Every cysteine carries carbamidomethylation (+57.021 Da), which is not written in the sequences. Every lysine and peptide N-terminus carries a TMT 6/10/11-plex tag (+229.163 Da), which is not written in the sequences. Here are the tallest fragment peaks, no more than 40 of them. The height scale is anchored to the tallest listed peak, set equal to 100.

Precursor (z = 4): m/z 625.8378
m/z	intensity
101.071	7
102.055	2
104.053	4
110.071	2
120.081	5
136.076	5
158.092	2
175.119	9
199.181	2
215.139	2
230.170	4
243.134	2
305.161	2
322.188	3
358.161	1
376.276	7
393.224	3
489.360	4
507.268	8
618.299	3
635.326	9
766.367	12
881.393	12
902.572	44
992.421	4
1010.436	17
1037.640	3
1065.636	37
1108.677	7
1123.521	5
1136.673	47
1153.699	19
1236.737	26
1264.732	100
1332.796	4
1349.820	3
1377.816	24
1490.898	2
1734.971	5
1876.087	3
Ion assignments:
mz,ion
175.12,y1 +R
322.19,y2 +F
393.22,y3 +A
507.27,y4 +N
635.33,y5 +Q
766.37,y6 +M
881.39,y7 +D
1010.44,y8 +E
1123.52,y9 +L
902.57,b4
1065.64,b5 +Y
1136.67,b6 +A
1264.73,b7 +Q
1377.82,b8 +L
1490.90,b9 +L
1734.97,b11 +ED
158.09,y1-NH3
305.16,y2-NH3
618.30,y5-NH3
992.42,y8-H2O
1037.64,a5
1108.68,a6
1236.74,a7
1349.82,a8
215.14,int(LE-CO)
243.13,int(LE)
358.16,int(LED)
101.07,imm Q
102.06,imm E
104.05,imm M
120.08,imm F
136.08,imm Y
230.17,cleaved tag
Likeliest peptide: IKSDYAQLLEDMQNAFR [very strong, 99%]
Calculated mass: 2499.3197 Da; Explained intensity: 91%; Backbone bonds with an ion: 13 of 16; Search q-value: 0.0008; Protein: V-type proton ATPase catalytic subunit A (ATP6V1A, P38606); Position in protein: 597-613; Taxon: Homo sapiens; Observed mass: 2499.322 Da

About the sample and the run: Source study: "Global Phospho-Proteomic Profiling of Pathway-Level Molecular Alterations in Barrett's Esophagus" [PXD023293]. The sample is from Homo sapiens. Sample details: material: esophageal biopsy; multiplexed: Barrett's esophagus, paired adjacent normal and non-Barrett's control biopsies. The enzyme used for digestion was trypsin. Instrument used: Q Exactive HF-X. Note that fragments of known charge are reported as if singly charged.